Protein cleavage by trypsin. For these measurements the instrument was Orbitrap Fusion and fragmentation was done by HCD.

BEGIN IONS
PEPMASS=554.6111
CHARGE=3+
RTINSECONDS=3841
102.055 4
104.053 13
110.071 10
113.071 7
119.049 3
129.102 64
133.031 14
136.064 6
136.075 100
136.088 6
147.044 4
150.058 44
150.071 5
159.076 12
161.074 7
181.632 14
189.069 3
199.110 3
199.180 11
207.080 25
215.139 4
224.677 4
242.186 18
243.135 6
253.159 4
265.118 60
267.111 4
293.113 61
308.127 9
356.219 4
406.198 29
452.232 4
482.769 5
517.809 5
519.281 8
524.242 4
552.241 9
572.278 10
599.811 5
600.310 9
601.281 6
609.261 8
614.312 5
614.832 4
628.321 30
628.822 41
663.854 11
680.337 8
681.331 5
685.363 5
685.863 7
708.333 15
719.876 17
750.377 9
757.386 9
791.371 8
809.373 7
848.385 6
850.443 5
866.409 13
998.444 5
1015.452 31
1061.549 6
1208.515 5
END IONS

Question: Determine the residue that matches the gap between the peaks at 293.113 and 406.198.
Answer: Measured gap 113.085 versus residue mass 113.084: a match to leucine or isoleucine (L/I).

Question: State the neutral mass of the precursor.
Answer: 1660.811 Da. Working: subtract the proton mass 1.00728 from the m/z, then multiply by 3.

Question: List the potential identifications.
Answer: YELLKPTSEHGVTGM, 0.99

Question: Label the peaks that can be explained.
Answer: imm(E) (102.055), imm(M) (104.053), imm(H) (110.071), imm(Y) (136.075), y1 (150.058), TG internal (159.076), y2-H2O (189.069), y2 (207.080), EL-CO internal (215.139), LK internal (242.186), EL internal (243.135), a2 (265.118), EH internal (267.111), b2 (293.113), y3 (308.127), ELL internal (356.219), b3 (406.198), b4 (519.281), PTSEH internal (552.241), y11(2+) (572.278), b10(2+) (599.811), y6 (601.281), PTSEHG internal (609.261), b11(2+) (628.321), y12(2+) (628.822), y13(2+) (685.363), y13(2+)+i (685.863), y10 (1015.452), b9 (1061.549)

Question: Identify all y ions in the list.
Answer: y1, y2, y3, y6, y10, y11, y12 and y13.

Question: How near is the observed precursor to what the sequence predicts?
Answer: From the calculated m/z, 554.6116, an error of -1.0 ppm follows.

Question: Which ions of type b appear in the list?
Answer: b2, b3, b4, b9, b10 and b11.